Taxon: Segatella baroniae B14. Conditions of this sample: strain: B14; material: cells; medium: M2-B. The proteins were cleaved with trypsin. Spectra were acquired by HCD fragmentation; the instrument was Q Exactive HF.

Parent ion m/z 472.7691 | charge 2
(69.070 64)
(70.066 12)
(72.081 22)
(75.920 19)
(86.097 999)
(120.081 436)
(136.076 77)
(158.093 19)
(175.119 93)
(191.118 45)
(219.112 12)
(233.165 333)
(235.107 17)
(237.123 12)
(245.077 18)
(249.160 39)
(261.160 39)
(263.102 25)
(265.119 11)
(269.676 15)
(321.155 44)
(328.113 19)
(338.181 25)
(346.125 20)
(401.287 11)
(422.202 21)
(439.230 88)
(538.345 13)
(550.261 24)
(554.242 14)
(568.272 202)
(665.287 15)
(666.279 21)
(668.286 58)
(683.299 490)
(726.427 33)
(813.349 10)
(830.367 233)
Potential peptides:
#1 AFSTHILR - speculative, 35%
Identified fragments: y1 = 175.12, y3 = 401.29, y4 = 538.35, y4 2+ = 269.68, y6 = 726.43, b2 = 219.11, y1-NH3 = 158.09, y4-NH3 2+ = 261.16, a2 = 191.12, int(FS) = 235.11, int(STHI) = 439.23, immonium L/I = 86.10, immonium F = 120.08